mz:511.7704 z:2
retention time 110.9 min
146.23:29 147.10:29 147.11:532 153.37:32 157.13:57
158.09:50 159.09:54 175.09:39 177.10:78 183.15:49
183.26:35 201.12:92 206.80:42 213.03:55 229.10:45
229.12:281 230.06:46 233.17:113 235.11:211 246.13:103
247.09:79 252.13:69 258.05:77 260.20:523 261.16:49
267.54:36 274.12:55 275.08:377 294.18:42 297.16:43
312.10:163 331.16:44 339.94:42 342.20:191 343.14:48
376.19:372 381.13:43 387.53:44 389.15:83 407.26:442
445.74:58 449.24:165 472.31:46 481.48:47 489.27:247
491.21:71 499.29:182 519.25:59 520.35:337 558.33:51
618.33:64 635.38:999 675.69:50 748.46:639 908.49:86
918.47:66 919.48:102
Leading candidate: NC[Carbamidomethyl]IDLFLK
Confidence: very strong, 99%
Could also be: nothing close
PTMs: carbamidomethylation on C2; Formula: C46H75N11O13S; Monoisotopic mass: 1021.5267 Da; Bond coverage: 7 of 7; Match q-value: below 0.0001; Protein match: histidine kinase (cheA, Q6MQA1); Location: 106-113; Precursor neutral mass: 1021.526 Da; Stretches of unproven order: none
Assignments:
147.11	y1
201.12	internal-ID-CO
229.12	internal-ID
233.17	internal-LF-CO
246.13	internal-C[Carbamidomethyl]I-CO
247.09	a2
258.05	b2-NH3
260.20	y2
261.16	internal-LF
274.12	internal-C[Carbamidomethyl]I
275.08	b2
342.20	internal-IDL
376.19	internal-DLF
389.15	internal-C[Carbamidomethyl]ID
407.26	y3
445.74	y7-H2O(2+)
489.27	internal-IDLF
520.35	y4
635.38	y5
748.46	y6
908.49	y7

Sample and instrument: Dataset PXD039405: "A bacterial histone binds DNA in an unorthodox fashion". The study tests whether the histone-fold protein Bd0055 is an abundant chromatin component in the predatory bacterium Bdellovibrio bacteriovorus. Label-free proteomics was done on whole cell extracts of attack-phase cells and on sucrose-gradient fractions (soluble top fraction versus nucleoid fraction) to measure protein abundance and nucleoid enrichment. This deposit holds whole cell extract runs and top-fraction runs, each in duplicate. Sample conditions: organism: Bdellovibrio bacteriovorus; material: cells; extract: whole cell extract; method: Q Exactive, HCD, 120 min gradient. Protease: trypsin. How were the ions fragmented? By HCD.